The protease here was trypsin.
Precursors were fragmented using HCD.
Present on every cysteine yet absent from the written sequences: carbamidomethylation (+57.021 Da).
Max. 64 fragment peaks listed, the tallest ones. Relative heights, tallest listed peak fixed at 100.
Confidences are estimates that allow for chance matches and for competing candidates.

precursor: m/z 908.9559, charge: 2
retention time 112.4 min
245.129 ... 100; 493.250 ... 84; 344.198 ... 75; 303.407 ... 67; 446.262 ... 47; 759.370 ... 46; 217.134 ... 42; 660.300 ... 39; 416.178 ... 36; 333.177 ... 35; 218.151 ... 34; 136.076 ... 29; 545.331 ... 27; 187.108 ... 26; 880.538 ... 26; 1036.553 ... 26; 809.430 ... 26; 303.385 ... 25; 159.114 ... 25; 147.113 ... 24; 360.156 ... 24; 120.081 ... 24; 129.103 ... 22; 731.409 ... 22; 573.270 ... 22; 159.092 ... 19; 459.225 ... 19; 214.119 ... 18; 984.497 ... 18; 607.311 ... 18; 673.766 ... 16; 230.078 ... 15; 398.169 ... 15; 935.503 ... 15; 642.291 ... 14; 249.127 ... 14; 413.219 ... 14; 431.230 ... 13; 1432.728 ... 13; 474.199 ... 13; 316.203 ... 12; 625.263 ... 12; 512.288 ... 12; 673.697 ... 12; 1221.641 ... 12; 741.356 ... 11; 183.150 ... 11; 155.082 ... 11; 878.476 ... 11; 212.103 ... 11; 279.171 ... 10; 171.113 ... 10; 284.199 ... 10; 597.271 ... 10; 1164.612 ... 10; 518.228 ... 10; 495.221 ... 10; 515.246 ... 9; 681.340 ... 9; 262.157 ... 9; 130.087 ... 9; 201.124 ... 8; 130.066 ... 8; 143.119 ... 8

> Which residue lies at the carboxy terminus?
Lysine, written K.

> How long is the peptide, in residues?
Peptide length = 17 residues.

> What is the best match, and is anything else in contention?
VNNGPNGQTGFWVIDAK
Probability: 99%
Alternative assignments: none

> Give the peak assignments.
y1	147.113
y2	218.151
y3	333.177
y4	446.262
y5	545.331
y6	731.409
y7	878.476
y8	935.503
y9	1036.553
y10	1164.612
y11	1221.641
y13	1432.728
b2	214.119
y1-H2O	129.103
y1-NH3	130.087
y2-NH3	201.124
imm. F	120.081
imm. W	159.092

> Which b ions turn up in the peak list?
b2.